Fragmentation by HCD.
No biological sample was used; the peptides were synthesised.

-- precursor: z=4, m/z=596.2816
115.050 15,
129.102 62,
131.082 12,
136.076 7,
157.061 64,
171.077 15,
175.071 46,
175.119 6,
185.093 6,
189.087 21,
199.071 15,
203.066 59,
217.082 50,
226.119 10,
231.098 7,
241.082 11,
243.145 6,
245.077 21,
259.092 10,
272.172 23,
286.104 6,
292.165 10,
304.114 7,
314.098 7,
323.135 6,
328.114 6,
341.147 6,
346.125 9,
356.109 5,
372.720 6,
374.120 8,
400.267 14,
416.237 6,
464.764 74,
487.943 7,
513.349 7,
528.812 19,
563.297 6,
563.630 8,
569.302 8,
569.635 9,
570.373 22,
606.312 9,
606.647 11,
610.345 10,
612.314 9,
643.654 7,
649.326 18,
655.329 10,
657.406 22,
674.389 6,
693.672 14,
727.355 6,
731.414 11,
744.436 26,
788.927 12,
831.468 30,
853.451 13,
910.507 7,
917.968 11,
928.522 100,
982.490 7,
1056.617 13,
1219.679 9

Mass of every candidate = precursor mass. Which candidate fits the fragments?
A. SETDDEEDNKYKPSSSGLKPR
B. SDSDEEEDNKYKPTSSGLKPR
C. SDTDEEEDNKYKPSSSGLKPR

Choose C, SDTDEEEDNKYKPSSSGLKPR. Compare the matched b and y ions: 25 for A, 10 for B and 30 for C.

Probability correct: 99%
Identified fragments: [(175.119, "y(1)+"), (272.172, "y(2)+"), (400.267, "y(3)+"), (513.349, "y(4)+"), (570.373, "y(5)+"), (657.406, "y(6)+"), (744.436, "y(7)+"), (372.720, "y(7)++"), (831.468, "y(8)+"), (416.237, "y(8)++"), (928.522, "y(9)+"), (464.764, "y(9)++"), (1056.617, "y(10)+"), (528.812, "y(10)++"), (1219.679, "y(11)+"), (610.345, "y(11)++"), (674.389, "y(12)++"), (731.414, "y(13)++"), (487.943, "y(13)+++"), (788.927, "y(14)++"), (853.451, "y(15)++"), (569.302, "y(15)+++"), (917.968, "y(16)++"), (612.314, "y(16)+++"), (982.490, "y(17)++"), (655.329, "y(17)+++"), (693.672, "y(18)+++"), (727.355, "y(19)+++"), (203.066, "b(2)+"), (304.114, "b(3)+"), (910.507, "y(9)-H2O+"), (286.104, "b(3)-H2O+"), (175.071, "a(2)+"), (185.093, "int PS"), (189.087, "int DT-CO"), (199.071, "int DT-H2O"), (217.082, "int DT"), (231.098, "int EE-CO"), (241.082, "int EE-H2O"), (243.145, "int NK"), (245.077, "int DE"), (259.092, "int EE"), (292.165, "int KY"), (328.114, "int TDE-H2O"), (346.125, "int TDE"), (356.109, "int DEE-H2O"), (374.120, "int DEE"), (136.076, "imm. Y"), (569.635, "y(15)+++ M+1")]